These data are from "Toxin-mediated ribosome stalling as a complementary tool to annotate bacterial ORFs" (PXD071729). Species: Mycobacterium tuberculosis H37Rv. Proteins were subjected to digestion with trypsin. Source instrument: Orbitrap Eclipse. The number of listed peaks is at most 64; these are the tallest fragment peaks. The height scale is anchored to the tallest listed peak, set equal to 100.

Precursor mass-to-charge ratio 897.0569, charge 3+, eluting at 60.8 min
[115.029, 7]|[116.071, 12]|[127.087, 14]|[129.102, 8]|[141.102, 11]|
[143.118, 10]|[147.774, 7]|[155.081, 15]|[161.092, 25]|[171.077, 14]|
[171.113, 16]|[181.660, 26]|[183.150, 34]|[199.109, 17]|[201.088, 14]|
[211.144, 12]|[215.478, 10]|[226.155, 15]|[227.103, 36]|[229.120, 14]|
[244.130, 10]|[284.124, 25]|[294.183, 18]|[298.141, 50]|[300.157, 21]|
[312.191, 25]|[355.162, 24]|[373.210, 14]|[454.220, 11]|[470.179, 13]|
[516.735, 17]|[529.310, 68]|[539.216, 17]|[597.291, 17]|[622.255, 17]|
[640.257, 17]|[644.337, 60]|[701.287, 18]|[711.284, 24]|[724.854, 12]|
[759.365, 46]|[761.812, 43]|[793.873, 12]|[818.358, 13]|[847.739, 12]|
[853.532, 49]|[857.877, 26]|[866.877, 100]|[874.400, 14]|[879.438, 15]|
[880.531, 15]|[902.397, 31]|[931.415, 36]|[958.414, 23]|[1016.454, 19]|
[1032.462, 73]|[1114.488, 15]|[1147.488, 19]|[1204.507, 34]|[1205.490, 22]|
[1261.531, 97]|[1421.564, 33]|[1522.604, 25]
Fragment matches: 373.210: y3, 529.310: y4, 644.337: y5, 759.365: y6, 874.400: y7, 931.415: y8, 1032.462: y9, 516.735: y9^2+, 1147.488: y10, 1204.507: y11, 1261.531: y12, 1421.564: y13, 711.284: y13^2+, 1522.604: y14, 761.812: y14^2+, 818.358: y15^2+, 866.877: y16^2+, 902.397: y17^2+, 1016.454: y19^2+, 857.877: y16-H2O^2+, 958.414: y18-NH3^2+, 171.077: b2-H2O, 640.257: b7-H2O, 161.092: a2, 127.087: internal GP-CO, 143.118: internal AV-CO, 155.081: internal GP, 171.113: internal AV, 183.150: internal PL-CO, 199.109: internal PE-CO, 201.088: internal EA, 211.144: internal PL, 226.155: internal PK, 227.103: internal PE, 229.120: internal VE, 284.124: internal GPE, 294.183: internal PLT-H2O, 298.141: internal PEA, 300.157: internal EAV, 312.191: internal PLT, 355.162: internal GPEA, 597.291: internal PEAVEA
Best hit: TSDGPEAVEAPLTC[Carbamidomethyl]GGDTGDDDRPKE - 0.99
Modified residues: carbamidomethylation on C14
Monoisotopic mass: 2688.1457 Da
Explained intensity: 80%
Cleavages seen: 16 of 25
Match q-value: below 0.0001
Source protein: Ribosome-binding factor A (rbfA, P9WHJ7)
Organism: Mycobacterium tuberculosis